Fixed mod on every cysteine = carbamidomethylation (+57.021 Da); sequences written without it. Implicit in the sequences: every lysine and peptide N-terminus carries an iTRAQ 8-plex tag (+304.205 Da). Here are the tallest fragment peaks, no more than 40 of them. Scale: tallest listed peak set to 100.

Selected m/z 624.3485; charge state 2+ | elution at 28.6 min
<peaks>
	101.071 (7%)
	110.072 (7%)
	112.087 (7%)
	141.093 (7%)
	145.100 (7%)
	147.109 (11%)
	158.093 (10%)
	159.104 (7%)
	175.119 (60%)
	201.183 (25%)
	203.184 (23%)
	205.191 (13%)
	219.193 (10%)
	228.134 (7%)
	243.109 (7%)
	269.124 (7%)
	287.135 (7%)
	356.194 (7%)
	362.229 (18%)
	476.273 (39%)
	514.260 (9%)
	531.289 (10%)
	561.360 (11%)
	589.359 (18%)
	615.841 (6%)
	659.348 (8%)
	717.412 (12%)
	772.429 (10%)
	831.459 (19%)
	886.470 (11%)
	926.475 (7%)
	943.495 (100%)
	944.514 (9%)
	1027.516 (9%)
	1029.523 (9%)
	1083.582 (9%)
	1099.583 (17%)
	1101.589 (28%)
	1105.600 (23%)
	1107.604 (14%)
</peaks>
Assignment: GNLQNLER, probability 0.99
Modified residues: only the fixed ones | Formula: C45[13C]7H90N17[15N]O17 | Calculated monoisotopic mass: 1246.6937 Da | Matched intensity: 43% | Bond coverage: 6 of 7 | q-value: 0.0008 | Neutral mass: 1246.682 Da | Order taken from the database: L6-E7
Peak annotations:
imm Q	101.071
imm R-NH3	112.087
y1-NH3	158.093
y1	175.119
y2-NH3	287.135
internal NLQ	356.194
b1	362.229
b2	476.273
y4-NH3	514.260
y4	531.289
a3	561.360
b3	589.359
precursor-NH3++	615.841
y5	659.348
b4	717.412
y6	772.429
b5	831.459
y7	886.470

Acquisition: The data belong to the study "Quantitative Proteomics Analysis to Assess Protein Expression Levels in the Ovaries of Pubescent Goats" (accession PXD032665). Biological source: Capra hircus. Recorded for this sample: strain: Anhui white goat; material: ovary; itraq mix: prepubertal and pubertal ovaries. Cleaved with trypsin. Instrument = Q Exactive HF.